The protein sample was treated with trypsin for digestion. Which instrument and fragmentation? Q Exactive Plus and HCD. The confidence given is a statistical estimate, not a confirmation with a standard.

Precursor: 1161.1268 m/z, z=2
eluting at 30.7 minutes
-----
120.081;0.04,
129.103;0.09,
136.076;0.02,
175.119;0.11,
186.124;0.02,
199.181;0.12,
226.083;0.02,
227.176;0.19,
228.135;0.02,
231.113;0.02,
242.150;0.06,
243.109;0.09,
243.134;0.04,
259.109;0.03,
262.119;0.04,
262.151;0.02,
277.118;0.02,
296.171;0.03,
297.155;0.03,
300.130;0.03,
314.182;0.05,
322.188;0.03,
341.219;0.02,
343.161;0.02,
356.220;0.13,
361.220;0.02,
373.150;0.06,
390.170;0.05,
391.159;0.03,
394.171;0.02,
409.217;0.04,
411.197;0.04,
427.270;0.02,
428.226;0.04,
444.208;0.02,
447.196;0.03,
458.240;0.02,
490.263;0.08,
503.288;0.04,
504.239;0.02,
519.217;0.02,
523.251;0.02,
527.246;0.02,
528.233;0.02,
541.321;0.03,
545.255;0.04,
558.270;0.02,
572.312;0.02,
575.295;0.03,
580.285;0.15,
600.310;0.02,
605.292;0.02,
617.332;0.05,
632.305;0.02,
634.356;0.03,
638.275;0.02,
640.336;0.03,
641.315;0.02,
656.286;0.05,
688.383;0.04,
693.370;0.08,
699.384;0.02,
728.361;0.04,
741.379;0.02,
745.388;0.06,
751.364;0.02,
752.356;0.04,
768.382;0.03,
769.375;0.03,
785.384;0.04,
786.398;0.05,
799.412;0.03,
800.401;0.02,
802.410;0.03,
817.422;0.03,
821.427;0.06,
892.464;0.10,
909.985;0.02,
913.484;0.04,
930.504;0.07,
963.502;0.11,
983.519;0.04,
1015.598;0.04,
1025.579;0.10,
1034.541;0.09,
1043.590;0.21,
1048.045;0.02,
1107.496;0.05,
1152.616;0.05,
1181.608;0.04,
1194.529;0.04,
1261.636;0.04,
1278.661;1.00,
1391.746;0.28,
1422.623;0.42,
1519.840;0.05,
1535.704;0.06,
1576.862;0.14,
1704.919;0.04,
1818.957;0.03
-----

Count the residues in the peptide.
21 residues.

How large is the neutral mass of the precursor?
2320.239 Da, found by subtracting 1.00728 from the m/z and multiplying the difference by 2.

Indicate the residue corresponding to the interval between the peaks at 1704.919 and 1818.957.
Taking the difference yields 114.038, in agreement with asparagine (N), residue mass 114.043.

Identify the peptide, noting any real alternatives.
LLEFNQGKLPFAAAQIGNSFR (confidence 0.99)

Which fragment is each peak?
{"175.119": "y1+", "322.188": "y2+", "409.217": "y3+", "580.285": "y5+", "693.370": "y6+", "821.427": "y7+", "892.464": "y8+", "963.502": "y9+", "1034.541": "y10+", "1181.608": "y11+", "1278.661": "y12+", "1391.746": "y13+", "1519.840": "y14+", "1576.862": "y15+", "1704.919": "y16+", "1818.957": "y17+", "909.985": "y17++", "983.519": "y18++", "1048.045": "y19++", "227.176": "b2+", "356.220": "b3+", "503.288": "b4+", "617.332": "b5+", "745.388": "b6+", "802.410": "b7+", "930.504": "b8+", "1043.590": "b9+", "1261.636": "y12-NH3+", "728.361": "b6-NH3+", "785.384": "b7-NH3+", "913.484": "b8-NH3+", "1025.579": "b9-H2O+", "199.181": "a2+", "1015.598": "a9+", "1152.616": "p-NH3++", "186.124": "int GK", "242.150": "int QI", "243.109": "int NQ", "243.134": "int LE", "259.109": "int EF-H2O", "262.119": "int FN", "277.118": "int EF", "300.130": "int NQG", "314.182": "int QGK", "373.150": "int EFN-H2O", "391.159": "int EFN", "427.270": "int QGKL", "428.226": "int NQGK", "447.196": "int FNQG", "458.240": "int PFAAA", "519.217": "int EFNQ", "120.081": "imm F"}